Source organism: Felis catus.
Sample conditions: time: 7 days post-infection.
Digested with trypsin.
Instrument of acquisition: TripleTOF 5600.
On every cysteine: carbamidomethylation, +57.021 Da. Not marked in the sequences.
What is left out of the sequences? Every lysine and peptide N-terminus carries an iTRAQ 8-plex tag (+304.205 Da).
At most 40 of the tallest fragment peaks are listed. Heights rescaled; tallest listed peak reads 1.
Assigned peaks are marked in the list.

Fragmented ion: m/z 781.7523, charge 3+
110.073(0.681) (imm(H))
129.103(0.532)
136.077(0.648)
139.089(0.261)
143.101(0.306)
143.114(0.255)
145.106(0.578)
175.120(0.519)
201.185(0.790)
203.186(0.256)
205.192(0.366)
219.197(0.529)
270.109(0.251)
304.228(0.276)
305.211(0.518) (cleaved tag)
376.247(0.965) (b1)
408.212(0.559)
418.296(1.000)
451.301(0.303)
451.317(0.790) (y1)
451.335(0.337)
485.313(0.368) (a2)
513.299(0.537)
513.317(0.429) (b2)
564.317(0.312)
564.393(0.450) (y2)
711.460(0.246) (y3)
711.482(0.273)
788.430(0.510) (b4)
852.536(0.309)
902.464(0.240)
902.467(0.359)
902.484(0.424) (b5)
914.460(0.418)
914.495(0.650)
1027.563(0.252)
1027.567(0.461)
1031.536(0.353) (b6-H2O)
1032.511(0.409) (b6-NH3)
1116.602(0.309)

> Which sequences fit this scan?
1) AHFQNFPNGVTDFIK 90%

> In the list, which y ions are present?
y1, y2 and y3.

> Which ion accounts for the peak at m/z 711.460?
Peak m/z 711.460 -> y3: the last 3 residues (FIK), charge 1+.

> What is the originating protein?
Importin N-terminal domain-containing protein (TNPO1, A0ABI7YDY2), residues 86 to 100.